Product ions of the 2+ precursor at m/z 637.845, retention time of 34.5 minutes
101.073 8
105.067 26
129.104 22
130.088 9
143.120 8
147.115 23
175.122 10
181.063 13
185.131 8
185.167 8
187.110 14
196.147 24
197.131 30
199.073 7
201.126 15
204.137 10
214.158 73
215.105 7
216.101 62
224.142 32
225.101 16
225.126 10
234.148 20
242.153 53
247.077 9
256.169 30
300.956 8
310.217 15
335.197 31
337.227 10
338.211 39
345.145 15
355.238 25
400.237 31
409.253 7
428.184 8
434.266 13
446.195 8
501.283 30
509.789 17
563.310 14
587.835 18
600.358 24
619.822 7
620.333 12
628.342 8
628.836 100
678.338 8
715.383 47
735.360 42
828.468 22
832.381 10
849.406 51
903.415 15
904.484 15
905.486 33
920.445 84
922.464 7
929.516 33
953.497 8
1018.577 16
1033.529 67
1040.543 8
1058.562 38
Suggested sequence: QLIANGDEVTSK, highly likely
Modified residues: none
Formula: C53H91N15O21
Matched intensity: 53%
Bonds covered: 10 of 11
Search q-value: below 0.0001
Neutral mass: 1273.675 Da
Residues whose order the peaks leave open: Q1-L2
Annotation:
y1	147.115
y2	234.148
y3	335.197
y4	434.266
y5	563.310
y6	678.338
y7	735.360
y8	849.406
y9	920.445
y10	1033.529
b2	242.153
b3	355.238
y1-H2O	129.104
y1-NH3	130.088
y8-NH3	832.381
y9-NH3	903.415
b2-H2O	224.142
b2-NH3	225.126
b3-H2O	337.227
b3-NH3	338.211
b4-NH3	409.253
a1	101.073
a2	214.158
precursor-H2O++	628.836
int(IA)	185.131
int(VT)	201.126

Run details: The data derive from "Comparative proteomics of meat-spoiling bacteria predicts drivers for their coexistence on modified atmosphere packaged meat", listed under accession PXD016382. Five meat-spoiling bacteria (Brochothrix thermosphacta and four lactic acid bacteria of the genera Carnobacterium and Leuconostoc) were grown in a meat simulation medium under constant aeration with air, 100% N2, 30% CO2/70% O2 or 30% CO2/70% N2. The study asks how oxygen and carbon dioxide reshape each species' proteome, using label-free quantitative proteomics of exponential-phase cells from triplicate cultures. Peptides were generated by digestion with trypsin. MS2 spectra: HCD, acquired on Q Exactive HF-X.